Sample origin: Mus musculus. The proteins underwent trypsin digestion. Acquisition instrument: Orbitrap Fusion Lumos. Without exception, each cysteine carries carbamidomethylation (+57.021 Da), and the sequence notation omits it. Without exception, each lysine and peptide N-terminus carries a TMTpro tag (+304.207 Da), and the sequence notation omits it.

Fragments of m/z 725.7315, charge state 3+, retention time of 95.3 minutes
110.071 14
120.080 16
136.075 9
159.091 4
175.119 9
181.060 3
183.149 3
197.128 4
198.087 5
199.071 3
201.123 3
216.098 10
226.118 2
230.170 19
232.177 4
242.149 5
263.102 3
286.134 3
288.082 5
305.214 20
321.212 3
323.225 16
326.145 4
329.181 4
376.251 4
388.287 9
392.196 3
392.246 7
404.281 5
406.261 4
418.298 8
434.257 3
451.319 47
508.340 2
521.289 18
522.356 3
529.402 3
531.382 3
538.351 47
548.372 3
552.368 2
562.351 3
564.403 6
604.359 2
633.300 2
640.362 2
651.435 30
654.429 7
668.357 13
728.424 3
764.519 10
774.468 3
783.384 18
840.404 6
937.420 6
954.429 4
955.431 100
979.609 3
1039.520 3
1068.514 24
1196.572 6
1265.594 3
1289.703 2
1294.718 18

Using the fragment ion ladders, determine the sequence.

The precursor ion at m/z 725.7315 carries charge 3+, so its neutral mass is 2174.173 Da.

The y series is read from the C-terminus and starts from water plus a proton (19.018):
y1 451.319: +432.301 = K(+304.21)
y2 538.351: +87.032 = S
y3 651.435: +113.084 = L/I
y4 764.519: +113.084 = L/I
y6 979.609: +215.090 = a gap, perhaps N + T, or Q + S
Mass difference, last y ion to MH+: 1195.57 = unidentified residues

b ladder, starting at 1.007 for a proton, read from the N-terminus:
b1 392.246: +391.239 = S with the terminal +304.21
b2 521.289: +129.043 = E
b3 668.357: +147.068 = F
b4 783.384: +115.027 = D
b5 840.404: +57.020 = G
b6 955.431: +115.027 = D
b7 1068.514: +113.083 = L/I
b8 1196.572: +128.058 = Q

So far the sequence reads SEFDGDLQ{215.090}LLSK, with masses in place of the unread parts. L = Leu or Ile.

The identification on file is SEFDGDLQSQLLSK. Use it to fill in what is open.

- SQ: calculated 215.091, observed 215.090
Calculated mass 2174.172 Da; observed 2174.173 Da.

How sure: high
Annotated peaks: b6 = 955.431; y2 = 538.351; y1 = 451.319; y3 = 651.435; b7 = 1068.514; tag ion = 305.214; b4 = 783.384; b2 = 521.289; imm. F = 120.080; b3 = 668.357; y4 = 764.519; int. QS = 216.098; b1 = 392.246; b5 = 840.404; b8 = 1196.572; b6-H2O = 937.420; int. QS-H2O = 198.087; int. LQ = 242.149; int. DGD = 288.082; int. LQS = 329.181; int. FD = 263.102; int. LS = 201.123; y6 = 979.609; b9-H2O = 1265.594; a3 = 640.362